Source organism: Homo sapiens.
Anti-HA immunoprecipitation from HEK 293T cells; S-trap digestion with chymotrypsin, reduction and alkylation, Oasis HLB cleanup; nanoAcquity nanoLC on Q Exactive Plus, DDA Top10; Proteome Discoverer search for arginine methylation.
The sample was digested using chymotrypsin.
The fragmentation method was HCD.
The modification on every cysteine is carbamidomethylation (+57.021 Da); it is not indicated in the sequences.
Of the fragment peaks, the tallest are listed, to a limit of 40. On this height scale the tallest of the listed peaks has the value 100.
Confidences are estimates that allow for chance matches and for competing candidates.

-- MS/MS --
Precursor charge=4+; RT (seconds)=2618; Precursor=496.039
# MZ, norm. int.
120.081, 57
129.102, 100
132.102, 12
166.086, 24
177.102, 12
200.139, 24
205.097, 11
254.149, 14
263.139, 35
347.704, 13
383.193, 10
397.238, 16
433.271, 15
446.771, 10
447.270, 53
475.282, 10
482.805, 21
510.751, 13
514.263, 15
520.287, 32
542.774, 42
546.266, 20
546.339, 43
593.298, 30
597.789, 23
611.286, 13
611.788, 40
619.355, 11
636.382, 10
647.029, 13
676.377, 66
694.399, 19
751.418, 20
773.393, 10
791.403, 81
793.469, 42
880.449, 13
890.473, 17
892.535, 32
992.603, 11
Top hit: AKPNIRNVVVVDGVRTPF [high]
Molecular formula: C89H149N27O24 | Calculated mass: 1980.1269 Da | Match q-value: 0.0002 | Source protein: Trifunctional enzyme subunit beta, mitochondrial (HADHB, P55084) | Taxon: Homo sapiens | Measured neutral mass: 1980.127 Da | Order taken from the database: A1-K2, P3-V8, R15-T16
Peak identities:
120.08  imm F
166.09  y1
200.14  b2
254.15  b5-NH3++
263.14  y2
447.27  b8++
520.29  y4
546.34  b10++
619.36  y5
676.38  y6
694.40  internal PNIRNV
773.39  y7-H2O
791.40  y7
890.47  y8
992.60  b9